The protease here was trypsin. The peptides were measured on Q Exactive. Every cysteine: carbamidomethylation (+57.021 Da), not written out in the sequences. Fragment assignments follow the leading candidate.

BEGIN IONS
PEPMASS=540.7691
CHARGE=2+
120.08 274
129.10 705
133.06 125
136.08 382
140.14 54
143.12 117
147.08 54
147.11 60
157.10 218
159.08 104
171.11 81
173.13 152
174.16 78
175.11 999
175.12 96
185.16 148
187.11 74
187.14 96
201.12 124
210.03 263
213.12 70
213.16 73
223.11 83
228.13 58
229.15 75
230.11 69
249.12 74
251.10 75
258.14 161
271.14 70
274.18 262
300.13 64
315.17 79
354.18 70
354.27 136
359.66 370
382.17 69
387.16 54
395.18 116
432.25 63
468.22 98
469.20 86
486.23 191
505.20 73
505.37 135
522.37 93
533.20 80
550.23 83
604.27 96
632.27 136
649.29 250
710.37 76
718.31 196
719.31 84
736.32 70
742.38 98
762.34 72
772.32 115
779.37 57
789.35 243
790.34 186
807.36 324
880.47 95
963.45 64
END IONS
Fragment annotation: 175.11 y2 | 136.08 Y immonium | 807.36 b8 | 274.18 y3 | 649.29 b6 | 789.35 b8-H2O | 157.10 y2-H2O | 718.31 b7-H2O | 790.34 b8-NH3 | 258.14 internal VSA | 632.27 b6-NH3 | 550.23 b5 | 223.11 a2 | 533.20 b5-NH3 | 315.17 internal SAVG | 251.10 b2 | 736.32 b7 | 271.14 internal GNV | 963.45 b10 | 300.13 internal QGN | 432.25 y5 | 228.13 internal AVG | 779.37 a8 | 387.16 internal SQGN
Suggested sequence: YSQGNVSAVGV 0.99
Mods: none
Chemical formula: C46H73N13O17
Calculated mass: 1079.5247 Da
Precursor error: -1.0 ppm
Measured neutral mass: 1079.524 Da
Residues whose order the peaks leave open: Y1-S2, Q3-N5